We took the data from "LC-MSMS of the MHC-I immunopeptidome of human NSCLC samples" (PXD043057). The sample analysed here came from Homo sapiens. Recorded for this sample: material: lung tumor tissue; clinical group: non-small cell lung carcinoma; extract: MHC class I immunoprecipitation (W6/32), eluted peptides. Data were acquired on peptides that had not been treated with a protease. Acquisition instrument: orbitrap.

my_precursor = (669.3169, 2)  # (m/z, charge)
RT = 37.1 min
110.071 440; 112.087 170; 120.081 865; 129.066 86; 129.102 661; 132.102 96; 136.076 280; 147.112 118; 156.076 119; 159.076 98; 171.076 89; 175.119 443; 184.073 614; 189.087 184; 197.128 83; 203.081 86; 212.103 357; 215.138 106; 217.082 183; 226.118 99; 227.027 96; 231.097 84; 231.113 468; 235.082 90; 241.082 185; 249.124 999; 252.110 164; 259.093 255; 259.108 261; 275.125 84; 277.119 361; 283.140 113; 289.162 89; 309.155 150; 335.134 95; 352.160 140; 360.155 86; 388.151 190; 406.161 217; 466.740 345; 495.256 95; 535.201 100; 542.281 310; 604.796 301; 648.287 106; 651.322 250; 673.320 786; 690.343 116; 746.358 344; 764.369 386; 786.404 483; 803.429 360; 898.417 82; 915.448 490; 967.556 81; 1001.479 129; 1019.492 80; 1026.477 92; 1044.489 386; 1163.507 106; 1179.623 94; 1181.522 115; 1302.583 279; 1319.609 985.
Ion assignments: y1 +R = 175.119, y2 +N = 289.162, y5 +MNR = 690.343, y6 +I = 803.429, y7(2+) +E = 466.740, y9(2+) +FE = 604.796, b2 +EF = 277.119, b3 +E = 406.161, b4 +E = 535.201, b5 +I = 648.287, b9 = 1163.507, y4-17 = 542.281, y5-17 = 673.320, y6-17 = 786.404, y7-17 = 915.448, y8-17 = 1044.489, b2-18 = 259.108, b3-18 = 388.151, a2 = 249.124, EE-28 internal = 231.097, EE-18 internal = 241.082, EE internal = 259.093, R-17 immonium = 112.087, F immonium = 120.081
Interpretation: EFEEIMNRNR
Estimated confidence: confident
Lower-ranked matches: n/a
Modifications: none; Chemical formula: C55H88N18O19S; Cleavages seen: 7 of 9; Source protein: Cleavage and polyadenylation specificity factor subunit 6 (CPSF6, Q16630); Taxon: Homo sapiens; Precursor neutral mass: 1336.619 Da